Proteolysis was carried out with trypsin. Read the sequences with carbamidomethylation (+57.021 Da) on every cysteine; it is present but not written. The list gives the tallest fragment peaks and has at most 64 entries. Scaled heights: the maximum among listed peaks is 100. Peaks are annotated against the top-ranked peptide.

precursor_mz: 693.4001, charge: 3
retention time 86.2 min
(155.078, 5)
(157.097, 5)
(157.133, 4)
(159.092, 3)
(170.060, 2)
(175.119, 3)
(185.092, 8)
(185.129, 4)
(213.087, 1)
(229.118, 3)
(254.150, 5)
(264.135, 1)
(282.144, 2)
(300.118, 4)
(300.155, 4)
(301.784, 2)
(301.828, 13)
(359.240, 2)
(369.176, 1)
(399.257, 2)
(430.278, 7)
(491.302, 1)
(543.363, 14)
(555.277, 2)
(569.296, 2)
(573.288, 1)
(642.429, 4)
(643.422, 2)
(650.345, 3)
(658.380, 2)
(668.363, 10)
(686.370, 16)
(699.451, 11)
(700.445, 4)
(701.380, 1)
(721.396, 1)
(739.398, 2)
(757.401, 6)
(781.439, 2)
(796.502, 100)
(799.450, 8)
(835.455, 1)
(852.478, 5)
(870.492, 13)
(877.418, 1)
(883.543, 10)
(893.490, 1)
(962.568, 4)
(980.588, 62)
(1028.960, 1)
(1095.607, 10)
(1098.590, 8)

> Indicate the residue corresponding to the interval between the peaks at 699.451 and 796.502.
The interval measures 97.051 and matches proline (P), residue mass 97.053.

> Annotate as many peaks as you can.
y1 at 175.119, y3 at 359.240, y4 at 430.278, y5 at 543.363, y6 at 642.429, y7 at 699.451, y8 at 796.502, y9 at 883.543, y10 at 980.588, y11 at 1095.607, b7 at 686.370, b8 at 799.450, b9 at 870.492, b11 at 1098.590, y10-H2O at 962.568, b6-H2O at 569.296, b7-H2O at 668.363, b8-H2O at 781.439, b9-H2O at 852.478, a7 at 658.380, internal GV at 157.097, internal LA-CO at 157.133, internal PS at 185.092, internal LA at 185.129, internal DP at 213.087, internal ID at 229.118, internal PGV at 254.150, internal PSP-H2O at 264.135, internal PSP at 282.144, internal DPS at 300.118, internal PTT at 300.155, internal PTTSSV at 573.288

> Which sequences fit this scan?
LPTTSSVLAIDPSPGVLAIAR
Match confidence: high, 99%

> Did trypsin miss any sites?
Missed cleavages: none.

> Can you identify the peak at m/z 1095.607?
That peak, m/z 1095.607, is y11: the last 11 residues (DPSPGVLAIAR), charge 1+.